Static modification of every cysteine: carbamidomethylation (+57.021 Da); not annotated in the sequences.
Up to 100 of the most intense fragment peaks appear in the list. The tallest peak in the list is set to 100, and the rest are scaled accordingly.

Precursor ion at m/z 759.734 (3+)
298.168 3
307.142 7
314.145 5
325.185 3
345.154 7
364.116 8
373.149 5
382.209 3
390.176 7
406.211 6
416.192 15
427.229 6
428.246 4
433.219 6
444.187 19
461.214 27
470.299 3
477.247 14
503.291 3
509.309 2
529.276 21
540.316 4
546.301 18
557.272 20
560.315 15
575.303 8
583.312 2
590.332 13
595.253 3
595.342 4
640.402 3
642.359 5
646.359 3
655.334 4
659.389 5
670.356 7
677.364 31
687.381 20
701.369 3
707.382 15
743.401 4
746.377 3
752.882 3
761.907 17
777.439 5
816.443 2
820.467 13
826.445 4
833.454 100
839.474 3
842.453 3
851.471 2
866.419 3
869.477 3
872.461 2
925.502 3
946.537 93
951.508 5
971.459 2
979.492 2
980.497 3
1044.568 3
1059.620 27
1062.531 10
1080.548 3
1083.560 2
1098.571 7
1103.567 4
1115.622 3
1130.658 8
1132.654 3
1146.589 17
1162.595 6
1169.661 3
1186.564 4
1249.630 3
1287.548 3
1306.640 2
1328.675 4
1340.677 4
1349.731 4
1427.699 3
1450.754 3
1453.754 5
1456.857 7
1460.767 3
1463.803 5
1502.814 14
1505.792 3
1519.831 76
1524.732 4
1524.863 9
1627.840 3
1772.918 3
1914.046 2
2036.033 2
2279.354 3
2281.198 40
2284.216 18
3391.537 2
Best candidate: NGHTGQLSAITVFMLFGGSLAR
Assignment confidence: strong, 90%
Next best: none
Modified residues: none
Chemical formula: C101H161N29O29S
Calculated monoisotopic mass: 2276.1736 Da
Matched intensity: 22%
Bond coverage: 10 of 21
Measured neutral mass: 2276.180 Da
Peak labels: [(503.291, "y5"), (560.315, "y6"), (707.382, "y7"), (820.467, "y8"), (951.508, "y9"), (1098.571, "y10"), (595.253, "b6"), (866.419, "b9"), (979.492, "b10"), (1080.548, "b11"), (590.332, "y11-18^2"), (833.454, "y16-17^2"), (925.502, "y18-18^2"), (1044.568, "y20-18^2"), (1062.531, "b11-18"), (1162.595, "b12-17"), (655.334, "b13-17^2")]

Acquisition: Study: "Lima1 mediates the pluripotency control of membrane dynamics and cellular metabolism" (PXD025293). Organism(s): Mus musculus. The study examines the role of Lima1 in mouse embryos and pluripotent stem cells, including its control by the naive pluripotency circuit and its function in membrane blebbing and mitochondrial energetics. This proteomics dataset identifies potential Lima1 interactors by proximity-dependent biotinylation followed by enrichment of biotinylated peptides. Recorded for this sample: treatment: proximity-dependent biotinylation of Lima1 interactors; extract: anti-biotin antibody enrichment of biotinylated peptides. Cleavage enzyme: trypsin. The mass spectrometer was timsTOF Pro. Charge deconvolution was applied to those fragments whose charge was readable.